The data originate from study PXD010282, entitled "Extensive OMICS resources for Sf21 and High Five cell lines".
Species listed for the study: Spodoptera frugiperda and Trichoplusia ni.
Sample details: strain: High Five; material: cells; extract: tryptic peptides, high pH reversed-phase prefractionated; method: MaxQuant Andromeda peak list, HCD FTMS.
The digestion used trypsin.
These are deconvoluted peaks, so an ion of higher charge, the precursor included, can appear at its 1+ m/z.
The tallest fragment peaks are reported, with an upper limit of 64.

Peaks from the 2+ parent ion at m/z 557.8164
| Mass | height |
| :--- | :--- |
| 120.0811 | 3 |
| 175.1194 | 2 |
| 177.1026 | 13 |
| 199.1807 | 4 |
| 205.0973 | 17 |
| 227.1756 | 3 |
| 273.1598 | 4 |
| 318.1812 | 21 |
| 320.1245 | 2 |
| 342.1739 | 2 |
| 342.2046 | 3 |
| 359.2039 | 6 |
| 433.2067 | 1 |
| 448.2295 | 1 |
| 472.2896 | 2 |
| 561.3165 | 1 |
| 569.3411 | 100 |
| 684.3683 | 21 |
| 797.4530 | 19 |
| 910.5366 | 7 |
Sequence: GFLLDPLPSR - very high, 99%
Modified residues: none | Molecular formula: C52H83N13O14 | Monoisotopic mass: 1113.6182 Da | Precursor mass error: +0.0 ppm | Intensity explained: 96% | Bond coverage: 7 of 9 | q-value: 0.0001 | From protein: Probable ATP-dependent RNA helicase spindle-E (LOC113498636, A0A7E5W1P0) | Location: 6-15 | Species: Trichoplusia ni | Order not fixed by the main ion series: G1-F2, P8-S9
Identified fragments:
Imm-F: 120.0811
y1: 175.1194
a2: 177.1026
LL-CO internal: 199.1807
b2: 205.0973
LL internal: 227.1756
b3: 318.1812
y3-NH3: 342.1739
LLD internal: 342.2046
y3: 359.2039
y4: 472.2896
y5: 569.3411
y6: 684.3683
y7: 797.4530
y8: 910.5366